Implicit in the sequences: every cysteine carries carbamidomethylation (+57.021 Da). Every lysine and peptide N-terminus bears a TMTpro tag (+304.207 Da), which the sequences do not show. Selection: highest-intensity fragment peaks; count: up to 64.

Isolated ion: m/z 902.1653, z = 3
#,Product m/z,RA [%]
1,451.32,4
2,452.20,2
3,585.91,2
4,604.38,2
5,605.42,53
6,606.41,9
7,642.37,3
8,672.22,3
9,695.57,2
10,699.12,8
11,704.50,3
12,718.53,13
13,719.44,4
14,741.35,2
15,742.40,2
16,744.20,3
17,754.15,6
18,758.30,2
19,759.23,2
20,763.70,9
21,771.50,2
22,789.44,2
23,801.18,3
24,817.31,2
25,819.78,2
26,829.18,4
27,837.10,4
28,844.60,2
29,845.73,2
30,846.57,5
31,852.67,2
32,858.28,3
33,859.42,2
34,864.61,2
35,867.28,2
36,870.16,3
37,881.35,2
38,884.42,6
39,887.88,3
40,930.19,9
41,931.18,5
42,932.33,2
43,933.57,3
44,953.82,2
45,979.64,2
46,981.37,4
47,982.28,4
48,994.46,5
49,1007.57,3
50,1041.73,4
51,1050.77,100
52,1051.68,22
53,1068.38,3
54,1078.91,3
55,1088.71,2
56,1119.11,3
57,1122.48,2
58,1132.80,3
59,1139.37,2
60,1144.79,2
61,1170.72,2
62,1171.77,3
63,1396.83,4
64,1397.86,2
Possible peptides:
  EDVVFLYLIEMDSQLPGK: 0.99
Modifications: only the fixed ones
Precursor error: +1.9 ppm
Share of listed intensity explained: 58%
Cleavages seen: 9 of 17
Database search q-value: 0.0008
Residues whose order the peaks leave open: E1-L6, M11-D12, P16-G17
What each peak is: 451.32 y1, 605.42 y3, 606.41 y3 13C, 699.12 b9²⁺, 718.53 y4, 763.70 b10²⁺, 846.57 y5, 930.19 b13²⁺, 933.57 y6, 1007.57 b6, 1050.77 b15²⁺, 1170.72 b7, 1396.83 b9, 1397.86 b9 13C

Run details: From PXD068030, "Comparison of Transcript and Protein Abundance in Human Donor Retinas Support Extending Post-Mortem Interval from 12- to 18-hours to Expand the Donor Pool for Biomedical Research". Sample species: Homo sapiens. Sample conditions: material: retina (macular punch inferior to fovea); mixed in multiplex: post-mortem interval 12 h and 18 h, 7 donors; fraction: high pH fraction 29% acetonitrile. Protease for the digest: trypsin. The spectra come from Orbitrap Eclipse, and fragmentation was by CID. Fragment masses are of low resolution, good to about 0.5 m/z.